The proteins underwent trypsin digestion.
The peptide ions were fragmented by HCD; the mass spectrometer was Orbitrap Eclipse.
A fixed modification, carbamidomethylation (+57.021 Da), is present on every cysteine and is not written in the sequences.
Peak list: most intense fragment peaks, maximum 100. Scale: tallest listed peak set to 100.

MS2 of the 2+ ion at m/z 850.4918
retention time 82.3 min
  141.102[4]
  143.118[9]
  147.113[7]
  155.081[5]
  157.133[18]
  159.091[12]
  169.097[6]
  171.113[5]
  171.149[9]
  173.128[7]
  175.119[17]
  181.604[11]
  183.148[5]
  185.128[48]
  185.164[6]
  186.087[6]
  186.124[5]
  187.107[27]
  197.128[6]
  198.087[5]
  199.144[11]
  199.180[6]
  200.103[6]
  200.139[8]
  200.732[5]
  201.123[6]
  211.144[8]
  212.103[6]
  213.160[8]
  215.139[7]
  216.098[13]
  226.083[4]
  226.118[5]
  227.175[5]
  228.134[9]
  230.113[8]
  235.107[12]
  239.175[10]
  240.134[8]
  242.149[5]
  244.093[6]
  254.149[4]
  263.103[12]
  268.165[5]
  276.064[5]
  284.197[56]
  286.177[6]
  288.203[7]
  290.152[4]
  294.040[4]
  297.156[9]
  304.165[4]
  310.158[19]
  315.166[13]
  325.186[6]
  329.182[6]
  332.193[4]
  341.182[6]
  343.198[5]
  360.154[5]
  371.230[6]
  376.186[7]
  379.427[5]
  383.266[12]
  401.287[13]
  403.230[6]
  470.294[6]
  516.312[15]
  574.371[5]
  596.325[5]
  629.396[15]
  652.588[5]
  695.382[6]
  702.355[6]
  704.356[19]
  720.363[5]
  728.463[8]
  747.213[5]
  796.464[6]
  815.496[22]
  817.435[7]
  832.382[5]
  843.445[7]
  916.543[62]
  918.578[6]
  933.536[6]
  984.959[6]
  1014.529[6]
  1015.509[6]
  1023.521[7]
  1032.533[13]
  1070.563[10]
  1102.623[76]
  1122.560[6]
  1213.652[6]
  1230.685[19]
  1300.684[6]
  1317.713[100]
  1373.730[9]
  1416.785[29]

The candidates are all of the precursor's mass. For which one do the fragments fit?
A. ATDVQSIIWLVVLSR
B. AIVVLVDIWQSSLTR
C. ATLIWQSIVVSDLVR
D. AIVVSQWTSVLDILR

It is D, AIVVSQWTSVLDILR. The b and y ions that match come to 2 for A, 6 for B, 2 for C and 16 for D.

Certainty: 99%
What each peak is: [(157.133, "a(2)"), (159.091, "immonium W"), (169.097, "internal VS-H2O"), (171.149, "internal VV-CO"), (175.119, "y(1)"), (185.128, "b(2)"), (185.164, "internal IV-CO"), (187.107, "internal VS"), (198.087, "internal SQ-H2O"), (199.144, "internal VV"), (199.180, "internal IL-CO"), (213.160, "internal IV"), (216.098, "internal SQ"), (227.175, "internal IL"), (268.165, "internal VVS-H2O"), (284.197, "b(3)"), (286.177, "internal VVS"), (288.203, "y(2)"), (297.156, "internal VSQ-H2O"), (315.166, "internal VSQ"), (383.266, "b(4)"), (401.287, "y(3)"), (470.294, "b(5)"), (516.312, "y(4)"), (629.396, "y(5)"), (728.463, "y(6)"), (815.496, "y(7)"), (916.543, "y(8)"), (1102.623, "y(9)"), (1213.652, "y(10)-NH3"), (1230.685, "y(10)"), (1300.684, "y(11)-NH3"), (1317.713, "y(11)"), (1416.785, "y(12)")]